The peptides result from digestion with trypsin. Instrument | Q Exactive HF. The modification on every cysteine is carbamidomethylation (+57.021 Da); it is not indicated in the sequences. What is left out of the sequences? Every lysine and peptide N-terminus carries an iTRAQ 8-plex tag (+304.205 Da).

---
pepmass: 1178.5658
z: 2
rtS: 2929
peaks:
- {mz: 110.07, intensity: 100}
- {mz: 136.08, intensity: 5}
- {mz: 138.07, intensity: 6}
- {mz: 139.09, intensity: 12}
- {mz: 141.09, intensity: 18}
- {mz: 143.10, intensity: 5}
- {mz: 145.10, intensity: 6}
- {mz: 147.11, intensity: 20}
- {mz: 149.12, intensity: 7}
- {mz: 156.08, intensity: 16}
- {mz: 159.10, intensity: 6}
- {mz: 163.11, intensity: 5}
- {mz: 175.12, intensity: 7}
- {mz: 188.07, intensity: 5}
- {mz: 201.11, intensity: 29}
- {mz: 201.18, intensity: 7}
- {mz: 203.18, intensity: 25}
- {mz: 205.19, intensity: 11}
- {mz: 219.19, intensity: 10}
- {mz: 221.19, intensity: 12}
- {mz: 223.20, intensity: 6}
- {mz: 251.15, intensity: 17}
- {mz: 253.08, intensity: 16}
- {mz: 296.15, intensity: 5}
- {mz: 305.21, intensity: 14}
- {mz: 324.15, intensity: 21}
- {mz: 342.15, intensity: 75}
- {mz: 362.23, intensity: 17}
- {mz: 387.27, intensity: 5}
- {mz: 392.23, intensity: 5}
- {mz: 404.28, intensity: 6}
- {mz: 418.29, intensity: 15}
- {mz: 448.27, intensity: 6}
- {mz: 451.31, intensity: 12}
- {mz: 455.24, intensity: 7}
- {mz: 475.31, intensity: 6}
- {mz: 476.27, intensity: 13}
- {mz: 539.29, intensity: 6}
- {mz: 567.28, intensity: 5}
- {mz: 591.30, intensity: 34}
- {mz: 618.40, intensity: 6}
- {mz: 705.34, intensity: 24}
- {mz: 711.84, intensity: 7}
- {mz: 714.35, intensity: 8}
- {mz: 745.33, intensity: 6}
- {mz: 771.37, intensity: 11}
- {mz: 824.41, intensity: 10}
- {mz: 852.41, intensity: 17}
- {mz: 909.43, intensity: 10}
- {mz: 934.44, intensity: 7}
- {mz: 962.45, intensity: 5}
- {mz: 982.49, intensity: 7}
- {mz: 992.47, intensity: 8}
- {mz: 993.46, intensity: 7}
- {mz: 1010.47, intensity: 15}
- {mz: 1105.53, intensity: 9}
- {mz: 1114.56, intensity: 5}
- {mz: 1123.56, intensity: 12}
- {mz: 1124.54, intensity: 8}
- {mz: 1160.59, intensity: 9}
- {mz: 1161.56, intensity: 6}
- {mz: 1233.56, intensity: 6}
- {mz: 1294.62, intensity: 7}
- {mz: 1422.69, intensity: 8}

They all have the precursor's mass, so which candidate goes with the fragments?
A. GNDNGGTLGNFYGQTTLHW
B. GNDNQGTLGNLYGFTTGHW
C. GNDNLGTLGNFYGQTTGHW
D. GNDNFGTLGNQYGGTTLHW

Candidate D. Matched b and y ion counts: 6 for A, 5 for B, 5 for C and 16 for D.

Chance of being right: 0.99
Marked peaks: {"110.07": "imm. H", "136.08": "imm. Y", "251.15": "int LH", "324.15": "y2-H2O", "342.15": "y2", "362.23": "b1", "448.27": "a2", "455.24": "y3", "476.27": "b2", "591.30": "b3", "705.34": "b4", "714.35": "y6", "771.37": "y7", "824.41": "a5", "852.41": "b5", "909.43": "b6", "934.44": "y8", "982.49": "a7", "992.47": "b7-H2O", "993.46": "b7-NH3", "1010.47": "b7", "1105.53": "b8-H2O", "1123.56": "b8", "1233.56": "y11", "1294.62": "b10", "1422.69": "b11"}